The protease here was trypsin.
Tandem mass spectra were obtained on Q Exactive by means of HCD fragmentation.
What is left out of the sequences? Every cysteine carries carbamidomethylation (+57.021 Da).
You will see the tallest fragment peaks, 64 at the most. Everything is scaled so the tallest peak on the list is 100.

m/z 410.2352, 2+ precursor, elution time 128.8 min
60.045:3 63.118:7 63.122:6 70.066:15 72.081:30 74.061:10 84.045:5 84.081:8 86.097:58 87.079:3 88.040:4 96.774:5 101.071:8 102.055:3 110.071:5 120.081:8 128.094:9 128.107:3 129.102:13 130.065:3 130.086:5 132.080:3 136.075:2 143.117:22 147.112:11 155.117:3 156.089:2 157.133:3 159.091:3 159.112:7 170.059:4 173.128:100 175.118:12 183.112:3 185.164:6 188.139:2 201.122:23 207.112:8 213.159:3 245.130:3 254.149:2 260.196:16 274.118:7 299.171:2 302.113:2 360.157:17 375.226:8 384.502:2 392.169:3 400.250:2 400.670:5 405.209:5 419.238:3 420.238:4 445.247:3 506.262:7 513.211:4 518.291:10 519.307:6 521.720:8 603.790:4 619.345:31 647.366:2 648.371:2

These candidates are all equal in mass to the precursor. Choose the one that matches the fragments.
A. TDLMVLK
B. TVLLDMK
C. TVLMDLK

C - TVLMDLK. Totals of matched b and y ions: 2 for A, 4 for B and 7 for C.

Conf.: firm, 99%
Peak labels:
  72.081 imm. V
  74.061 a1
  84.081 imm. K-NH3
  86.097 imm. L/I
  88.040 imm. D
  129.102 y1-H2O
  130.086 y1-NH3
  147.112 y1
  173.128 a2
  183.112 b2-H2O
  185.164 internal VL-CO
  201.122 b2
  213.159 internal VL
  245.130 internal LM
  260.196 y2
  360.157 internal LMD
  375.226 y3
  445.247 b4
  506.262 y4
  619.345 y5